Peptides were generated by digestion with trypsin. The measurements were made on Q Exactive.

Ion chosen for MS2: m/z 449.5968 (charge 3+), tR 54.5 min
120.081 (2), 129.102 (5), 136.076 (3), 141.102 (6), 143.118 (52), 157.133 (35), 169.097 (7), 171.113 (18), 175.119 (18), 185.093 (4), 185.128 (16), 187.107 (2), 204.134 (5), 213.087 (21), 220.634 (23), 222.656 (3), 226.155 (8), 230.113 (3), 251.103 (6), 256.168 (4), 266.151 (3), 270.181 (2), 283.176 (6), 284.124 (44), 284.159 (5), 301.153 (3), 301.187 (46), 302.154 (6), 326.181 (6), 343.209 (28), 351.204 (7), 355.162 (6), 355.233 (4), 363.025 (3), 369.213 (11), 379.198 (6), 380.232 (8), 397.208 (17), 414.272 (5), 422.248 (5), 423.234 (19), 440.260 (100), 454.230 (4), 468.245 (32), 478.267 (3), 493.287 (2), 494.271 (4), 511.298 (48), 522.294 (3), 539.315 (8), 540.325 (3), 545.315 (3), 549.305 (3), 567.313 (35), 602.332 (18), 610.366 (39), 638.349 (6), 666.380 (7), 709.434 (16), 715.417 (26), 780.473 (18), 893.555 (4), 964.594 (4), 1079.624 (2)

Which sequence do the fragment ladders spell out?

The 3+ precursor at m/z 449.5968 corresponds to a neutral mass of 1345.769 Da.

The y ions, taken from the C-terminus, build up from water plus a proton (19.018):
y1 175.119: +156.101 = R
y3 343.209: +168.090 = possibly A + P
y4 440.260: +97.051 = P
y5 511.298: +71.038 = A
y6 610.366: +99.068 = V
y7 709.434: +99.068 = V
y8 780.473: +71.039 = A
y9 893.555: +113.082 = L/I
y10 964.594: +71.039 = A
y11 1079.624: +115.030 = D
Taking the last y ion from MH+ leaves 267.15 = unidentified residues

We read the b series from the N-terminus, starting from a proton (1.007):
b2 171.113: +170.106 = possibly A + V, or G + L/I
b 454.230: +283.117 = possibly P + W
b 567.313: +113.083 = L/I
b 638.349: +71.036 = A

Between the cleavages of b 171.113 and y 1079.624, by the precursor mass: 97.05 = P

These steps get as far as {170.106}PDALAVVAP{168.090}R, leaving the gaps open. I and L are not distinguished.

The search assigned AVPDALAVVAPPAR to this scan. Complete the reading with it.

170.106 Da is AV, whose residues add up to 170.106.
168.090 Da is PA, whose residues add up to 168.090.
Total: 1345.772 Da calculated, 1345.769 Da from the precursor.

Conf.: secure
Peak assignments:
- int AP-CO, 141.10
- a_2, 143.12
- int AL-CO, 157.13
- int AP, 169.10
- b_2, 171.11
- y_1, 175.12
- int PD-CO, 185.09
- int AL, 185.13
- int PD, 213.09
- y_4²⁺, 220.63
- int ALA, 256.17
- int APP, 266.15
- int AVV, 270.18
- int PDA, 284.12
- y_3-NH3, 326.18
- y_3, 343.21
- int ALAV, 355.23
- int PDAL, 397.21
- y_4-H2O, 422.25
- y_4-NH3, 423.23
- y_4, 440.26
- b_5, 454.23
- int PDALA, 468.25
- y_5-NH3, 494.27
- y_5, 511.30
- a_6, 539.32
- a_6 M+1, 540.33
- b_6-H2O, 549.31
- b_6, 567.31
- y_6, 610.37
- b_7, 638.35
- y_7, 709.43
- y_8, 780.47
- y_9, 893.56
- y_10, 964.59
- y_11, 1079.62